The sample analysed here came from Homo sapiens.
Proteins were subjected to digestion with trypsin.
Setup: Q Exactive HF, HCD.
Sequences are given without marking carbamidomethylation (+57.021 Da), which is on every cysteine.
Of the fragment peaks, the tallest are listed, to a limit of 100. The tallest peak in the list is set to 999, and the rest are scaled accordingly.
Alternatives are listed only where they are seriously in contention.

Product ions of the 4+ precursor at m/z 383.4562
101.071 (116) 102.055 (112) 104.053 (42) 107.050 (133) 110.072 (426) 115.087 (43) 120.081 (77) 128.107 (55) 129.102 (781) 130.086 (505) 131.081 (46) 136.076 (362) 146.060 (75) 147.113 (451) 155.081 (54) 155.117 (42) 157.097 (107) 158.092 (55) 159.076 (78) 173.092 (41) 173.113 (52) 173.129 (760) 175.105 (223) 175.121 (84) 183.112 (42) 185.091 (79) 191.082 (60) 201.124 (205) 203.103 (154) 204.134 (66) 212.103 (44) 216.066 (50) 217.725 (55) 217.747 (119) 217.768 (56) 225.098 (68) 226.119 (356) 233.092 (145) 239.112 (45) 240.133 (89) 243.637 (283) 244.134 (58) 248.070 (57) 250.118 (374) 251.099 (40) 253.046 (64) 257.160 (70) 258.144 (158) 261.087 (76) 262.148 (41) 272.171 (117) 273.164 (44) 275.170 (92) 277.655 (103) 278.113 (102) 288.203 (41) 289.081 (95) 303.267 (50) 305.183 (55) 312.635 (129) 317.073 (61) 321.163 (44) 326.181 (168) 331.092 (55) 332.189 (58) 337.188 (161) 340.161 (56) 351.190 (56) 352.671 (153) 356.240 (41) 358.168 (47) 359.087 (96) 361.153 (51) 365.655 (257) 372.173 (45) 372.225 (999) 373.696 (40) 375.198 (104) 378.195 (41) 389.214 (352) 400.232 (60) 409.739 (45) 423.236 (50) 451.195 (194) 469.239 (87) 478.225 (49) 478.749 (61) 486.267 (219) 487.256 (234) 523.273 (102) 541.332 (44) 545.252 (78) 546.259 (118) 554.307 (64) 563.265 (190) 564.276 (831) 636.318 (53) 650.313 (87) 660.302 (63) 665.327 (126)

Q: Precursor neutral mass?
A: In daltons, 1529.796, from (m/z − 1.00728) × 4.

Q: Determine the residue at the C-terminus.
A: K, that is, lysine.

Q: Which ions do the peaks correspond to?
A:
* 147.113 = y1 +K
* 275.170 = y2 +Q
* 332.189 = y3 +G
* 389.214 = y4 +G
* 486.267 = y5 +P
* 243.637 = y5^2+
* 373.696 = b6^2+
* 423.236 = b7^2+ +V
* 523.273 = b9^2+ +EA
* 129.102 = y1-H2O
* 130.086 = y1-NH3
* 257.160 = y2-H2O
* 258.144 = y2-NH3
* 469.239 = y5-NH3
* 636.318 = y12-H2O^2+
* 478.749 = b8-H2O^2+
* 212.103 = internal-PGG
* 226.119 = internal-APG
* 340.161 = internal-PGGQ
* 101.071 = imm Q
* 102.055 = imm E
* 110.072 = imm H

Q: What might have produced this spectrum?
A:
* LKEHHTVEAPGGQK | very high

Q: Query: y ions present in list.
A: y1, y2, y3, y4 and y5.

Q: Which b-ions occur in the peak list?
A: b6, b7 and b9.

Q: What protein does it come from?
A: Calmodulin-regulated spectrin-associated protein 2 (CAMSAP2, Q08AD1), residues 202 to 215.